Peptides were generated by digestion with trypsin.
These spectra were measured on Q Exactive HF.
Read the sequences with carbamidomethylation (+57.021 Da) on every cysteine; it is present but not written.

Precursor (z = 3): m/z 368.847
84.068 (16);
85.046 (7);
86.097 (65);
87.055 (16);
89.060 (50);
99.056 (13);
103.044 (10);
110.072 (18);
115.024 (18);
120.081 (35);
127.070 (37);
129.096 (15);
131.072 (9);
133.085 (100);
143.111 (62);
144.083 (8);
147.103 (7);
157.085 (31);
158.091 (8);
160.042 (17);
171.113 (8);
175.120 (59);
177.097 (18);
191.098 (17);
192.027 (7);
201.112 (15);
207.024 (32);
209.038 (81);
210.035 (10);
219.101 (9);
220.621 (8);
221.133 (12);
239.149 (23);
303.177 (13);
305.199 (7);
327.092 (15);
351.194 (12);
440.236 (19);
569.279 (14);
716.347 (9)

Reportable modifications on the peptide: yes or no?
Yes, the peptide has oxidation on M3.

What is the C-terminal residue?
R, that is, arginine.

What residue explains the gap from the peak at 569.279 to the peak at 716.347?
It works out to 147.068, which fits phenylalanine (F) (residue mass 147.068).

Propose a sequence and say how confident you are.
1. GLM[Oxidation]AFEHQR: 99%

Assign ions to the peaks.
86.097 L/I immonium
110.072 H immonium
120.081 F immonium
158.091 y1-NH3
171.113 b2
175.120 y1
220.621 y3 2+
303.177 y2
440.236 y3
569.279 y4
716.347 y5

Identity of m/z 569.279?
m/z 569.279 corresponds to y4, i.e. the last 4 residues (EHQR), charge 1+.

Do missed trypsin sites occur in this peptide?
Missed cleavages: none.

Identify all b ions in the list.
b2.